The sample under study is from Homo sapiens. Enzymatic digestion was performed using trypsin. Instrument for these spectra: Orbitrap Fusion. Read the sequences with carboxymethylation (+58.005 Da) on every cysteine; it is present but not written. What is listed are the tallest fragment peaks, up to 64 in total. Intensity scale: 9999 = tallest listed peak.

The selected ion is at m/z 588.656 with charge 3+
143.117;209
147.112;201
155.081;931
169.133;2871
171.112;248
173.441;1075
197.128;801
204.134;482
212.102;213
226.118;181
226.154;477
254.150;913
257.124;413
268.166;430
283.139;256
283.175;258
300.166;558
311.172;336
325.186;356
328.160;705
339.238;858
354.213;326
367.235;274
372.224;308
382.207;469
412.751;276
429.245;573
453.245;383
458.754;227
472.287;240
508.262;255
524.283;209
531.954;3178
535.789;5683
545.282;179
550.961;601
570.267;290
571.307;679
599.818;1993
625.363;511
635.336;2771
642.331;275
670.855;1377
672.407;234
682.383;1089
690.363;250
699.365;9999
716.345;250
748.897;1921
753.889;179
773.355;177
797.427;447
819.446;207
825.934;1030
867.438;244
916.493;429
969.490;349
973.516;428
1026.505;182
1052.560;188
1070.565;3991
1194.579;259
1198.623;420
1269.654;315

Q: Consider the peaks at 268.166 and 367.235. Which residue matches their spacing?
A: The gap comes to 99.069. The residue that fits is valine (V), residue mass 99.068.

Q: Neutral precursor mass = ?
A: 1762.946 Da, obtained as 3 × (m/z − 1.00728).

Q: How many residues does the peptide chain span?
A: The peptide has 21 residues.

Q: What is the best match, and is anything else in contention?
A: IGPVGAAGAPGPHGPVGPAGK, probability 99%

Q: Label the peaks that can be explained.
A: 143.117: a2, 147.112: y1, 155.081: internal GP, 169.133: internal PV-CO, 171.112: b2, 197.128: internal PV, 204.134: y2, 226.118: internal GAP, 254.150: internal GPV, 257.124: internal GAAG, 268.166: b3, 283.139: internal GAPG, 311.172: internal GPVG, 325.186: internal PVGA, 339.238: a4, 354.213: y4-H2O, 367.235: b4, 372.224: y4, 429.245: y5, 453.245: internal PVGAAG, 458.754: y10++, 531.954: y19+++, 535.789: y12++, 545.282: internal PHGPVG, 550.961: y20+++, 571.307: y13++, 599.818: y14++, 625.363: y7, 635.336: y15++, 670.855: y16++, 682.383: y8, 699.365: y17++, 748.897: y18++, 797.427: y19++, 819.446: y9, 825.934: y20++, 916.493: y10, 973.516: y11, 1070.565: y12, 1198.623: y14, 1269.654: y15